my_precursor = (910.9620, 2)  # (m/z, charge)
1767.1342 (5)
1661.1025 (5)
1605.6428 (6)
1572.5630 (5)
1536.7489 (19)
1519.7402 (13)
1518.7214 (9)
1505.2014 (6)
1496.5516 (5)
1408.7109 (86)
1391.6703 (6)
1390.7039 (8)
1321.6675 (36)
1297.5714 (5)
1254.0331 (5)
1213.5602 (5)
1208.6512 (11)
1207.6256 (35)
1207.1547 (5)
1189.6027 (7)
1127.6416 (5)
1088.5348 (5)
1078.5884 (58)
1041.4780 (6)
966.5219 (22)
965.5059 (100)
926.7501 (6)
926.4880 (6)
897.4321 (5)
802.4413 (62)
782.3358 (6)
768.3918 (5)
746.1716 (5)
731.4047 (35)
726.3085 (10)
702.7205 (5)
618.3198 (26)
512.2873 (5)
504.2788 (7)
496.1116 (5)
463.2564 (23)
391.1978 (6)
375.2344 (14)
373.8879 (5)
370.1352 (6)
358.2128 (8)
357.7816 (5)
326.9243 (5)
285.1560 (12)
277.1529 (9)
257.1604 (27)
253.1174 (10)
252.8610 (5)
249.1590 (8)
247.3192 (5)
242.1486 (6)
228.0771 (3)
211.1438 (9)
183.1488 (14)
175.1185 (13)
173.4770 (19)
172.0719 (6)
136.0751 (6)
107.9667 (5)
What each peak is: 175.1185: y1 +R, 375.2344: y3 +SI, 504.2788: y4 +E, 618.3198: y5 +N, 731.4047: y6 +L, 802.4413: y7 +A, 965.5059: y8 +Y, 1078.5884: y9 +L, 1207.6256: y10 +E, 1321.6675: y11 +N, 1408.7109: y12 +S, 1536.7489: y13 +Q, 172.0719: b3 +GGG, 285.1560: b4 +L, 358.2128: y3-NH3, 1390.7039: y12-H2O, 1391.6703: y12-NH3, 1519.7402: y13-NH3, 726.3085: b8-NH3, 257.1604: a4, 242.1486: int(LQ), 249.1590: int(LY-CO), 277.1529: int(LY), 136.0751: immonium Y
Candidates:
* GGGLQSNELYALNESIR (confident, 99%)
Modified residues: none; Error: +1.7 ppm; Taxon: Mus musculus; Observed mass: 1819.909 Da; Residues the ladder does not order: S15-I16

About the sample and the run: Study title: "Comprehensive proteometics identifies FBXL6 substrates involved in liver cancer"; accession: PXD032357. Organism of origin: Mus musculus. Sample details: material: liver tissue; health: hepatocellular carcinoma. Protease: trypsin. Acquired on Orbitrap Fusion with HCD.